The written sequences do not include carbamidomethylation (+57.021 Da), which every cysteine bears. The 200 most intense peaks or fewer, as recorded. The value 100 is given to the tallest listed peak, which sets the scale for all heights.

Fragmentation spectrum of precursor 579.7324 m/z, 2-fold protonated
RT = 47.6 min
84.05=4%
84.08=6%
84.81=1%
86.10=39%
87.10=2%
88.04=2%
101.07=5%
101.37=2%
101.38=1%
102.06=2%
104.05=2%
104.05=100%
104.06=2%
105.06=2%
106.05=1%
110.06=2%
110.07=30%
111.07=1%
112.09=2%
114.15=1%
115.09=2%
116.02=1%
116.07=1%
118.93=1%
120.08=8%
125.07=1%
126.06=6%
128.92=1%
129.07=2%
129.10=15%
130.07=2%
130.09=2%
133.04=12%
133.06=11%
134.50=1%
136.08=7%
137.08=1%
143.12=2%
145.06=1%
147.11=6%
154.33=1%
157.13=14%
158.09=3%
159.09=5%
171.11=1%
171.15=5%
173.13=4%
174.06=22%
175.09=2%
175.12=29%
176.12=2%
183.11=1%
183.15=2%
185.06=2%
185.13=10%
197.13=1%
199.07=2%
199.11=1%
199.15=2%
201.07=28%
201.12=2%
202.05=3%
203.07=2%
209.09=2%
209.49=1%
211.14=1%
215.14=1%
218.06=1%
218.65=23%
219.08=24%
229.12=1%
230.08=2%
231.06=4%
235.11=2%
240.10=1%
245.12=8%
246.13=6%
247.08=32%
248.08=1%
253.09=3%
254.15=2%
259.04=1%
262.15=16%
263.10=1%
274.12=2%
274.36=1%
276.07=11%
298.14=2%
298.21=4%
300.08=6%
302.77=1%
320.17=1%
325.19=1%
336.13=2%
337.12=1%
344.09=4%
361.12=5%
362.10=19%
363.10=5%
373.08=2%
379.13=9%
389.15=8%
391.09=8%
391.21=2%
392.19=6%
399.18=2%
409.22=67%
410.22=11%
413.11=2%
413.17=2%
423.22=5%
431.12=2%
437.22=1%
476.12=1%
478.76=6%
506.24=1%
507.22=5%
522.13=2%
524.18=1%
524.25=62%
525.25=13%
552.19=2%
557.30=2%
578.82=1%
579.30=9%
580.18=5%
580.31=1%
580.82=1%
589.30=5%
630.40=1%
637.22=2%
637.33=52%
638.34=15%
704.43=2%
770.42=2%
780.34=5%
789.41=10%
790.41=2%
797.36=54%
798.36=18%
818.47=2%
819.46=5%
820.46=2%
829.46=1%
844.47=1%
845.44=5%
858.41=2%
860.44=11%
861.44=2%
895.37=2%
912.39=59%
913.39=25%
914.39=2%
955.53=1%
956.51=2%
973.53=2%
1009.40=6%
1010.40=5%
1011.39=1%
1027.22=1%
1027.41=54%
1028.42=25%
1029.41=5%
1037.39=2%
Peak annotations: 175.12 [y1 +R]; 262.15 [y2 +S]; 409.22 [y3 +F]; 524.25 [y4 +D]; 637.33 [y5 +L]; 797.36 [y6 +C]; 399.18 [y6^2]; 912.39 [y7 +D]; 1027.41 [y8 +D]; 247.08 [b2 +MD]; 362.10 [b3 +D]; 522.13 [b4 +C]; 158.09 [y1-NH3]; 245.12 [y2-NH3]; 391.21 [y3-H2O]; 392.19 [y3-NH3]; 506.24 [y4-H2O]; 507.22 [y4-NH3]; 780.34 [y6-NH3]; 895.37 [y7-NH3]; 1009.40 [y8-H2O]; 344.09 [b3-H2O]; 219.08 [a2]; 201.12 [int(LD-CO)]; 203.07 [int(DD-CO)]; 229.12 [int(LD)]; 231.06 [int(DD)]; 235.11 [int(FS)]; 246.13 [int(CL-CO)]; 263.10 [int(DF)]; 274.12 [int(CL)]; 276.07 [int(DC)]; 389.15 [int(DCL)]; 391.09 [int(DDC)]; 86.10 [immonium L/I]; 88.04 [immonium D]; 104.05 [immonium M]; 112.09 [immonium R-NH3]; 120.08 [immonium F]; 133.04 [immonium C(cam)]; 87.10 [immonium L/I+i]; 105.06 [immonium M+i]; 176.12 [y1+i]; 248.08 [b2+i]; 363.10 [b3+i]; 410.22 [y3+i]; 525.25 [y4+i]; 638.34 [y5+i]; 798.36 [y6+i]; 913.39 [y7+i]; 914.39 [y7+2i]; 1010.40 [y8-H2O+i]; 1011.39 [y8-H2O+2i]; 1028.42 [y8+i]; 1029.41 [y8+2i]
Assignment: MDDCLDFSR (99%)
Formula: C46H71N13O18S2; Theoretical neutral mass: 1157.4481 Da; Matched intensity: 68%; Cleavages seen: 8 of 8; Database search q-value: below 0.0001; Source protein: Ryanodine receptor (RyR, Q24498); Species: Drosophila melanogaster; Measured neutral mass: 1157.450 Da; Order not shown by the fragments: none

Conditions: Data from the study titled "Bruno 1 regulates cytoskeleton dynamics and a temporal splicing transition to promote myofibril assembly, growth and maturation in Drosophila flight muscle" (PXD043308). Derived from Drosophila melanogaster. Conditions of this sample: material: flight muscle. Digestion was done with trypsin. The measurements used Q Exactive HF as the mass spectrometer and HCD for fragmentation.